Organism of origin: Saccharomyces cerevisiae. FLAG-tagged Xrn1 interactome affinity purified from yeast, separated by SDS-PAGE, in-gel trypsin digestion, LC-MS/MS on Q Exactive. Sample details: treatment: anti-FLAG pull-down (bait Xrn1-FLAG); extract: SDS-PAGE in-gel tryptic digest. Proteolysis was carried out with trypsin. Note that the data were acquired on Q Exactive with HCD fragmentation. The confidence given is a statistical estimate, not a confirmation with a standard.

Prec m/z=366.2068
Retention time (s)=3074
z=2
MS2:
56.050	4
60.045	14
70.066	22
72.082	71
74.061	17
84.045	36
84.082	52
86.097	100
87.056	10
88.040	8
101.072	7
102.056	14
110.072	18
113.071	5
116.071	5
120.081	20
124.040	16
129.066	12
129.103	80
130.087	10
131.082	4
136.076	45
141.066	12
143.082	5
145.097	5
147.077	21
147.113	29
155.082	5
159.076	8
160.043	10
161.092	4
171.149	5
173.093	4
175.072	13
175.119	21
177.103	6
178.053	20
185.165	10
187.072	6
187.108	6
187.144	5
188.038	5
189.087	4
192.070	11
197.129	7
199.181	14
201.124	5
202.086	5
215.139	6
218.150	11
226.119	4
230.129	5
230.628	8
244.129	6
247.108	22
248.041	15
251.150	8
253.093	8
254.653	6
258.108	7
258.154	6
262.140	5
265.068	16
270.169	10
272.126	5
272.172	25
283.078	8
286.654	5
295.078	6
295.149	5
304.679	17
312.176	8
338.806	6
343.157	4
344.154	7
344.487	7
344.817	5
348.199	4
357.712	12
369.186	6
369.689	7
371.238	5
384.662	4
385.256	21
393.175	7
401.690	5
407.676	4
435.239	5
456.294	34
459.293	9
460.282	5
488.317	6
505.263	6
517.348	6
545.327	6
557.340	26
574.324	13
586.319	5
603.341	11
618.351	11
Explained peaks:
  175.12 y1 +R
  272.17 y2 +P
  385.26 y3 +I
  456.29 y4 +A
  557.34 y5 +T
  175.07 b2 +SS
  270.17 y5-18^2+
  258.11 b3-18
  60.05 a1
  147.08 a2
  70.07 imm P
  74.06 imm T
  86.10 imm L/I
Best match: SSTAIPR (prob. 98%)
Modified residues: none; Theoretical neutral mass: 730.3974 Da; Error: +2.3 ppm; Backbone bonds with an ion: 5 of 6; From protein: Proteasome-interacting protein CIC1 (CIC1, P38779); Location: 28-34; Organism: Saccharomyces cerevisiae; Measured neutral mass: 730.399 Da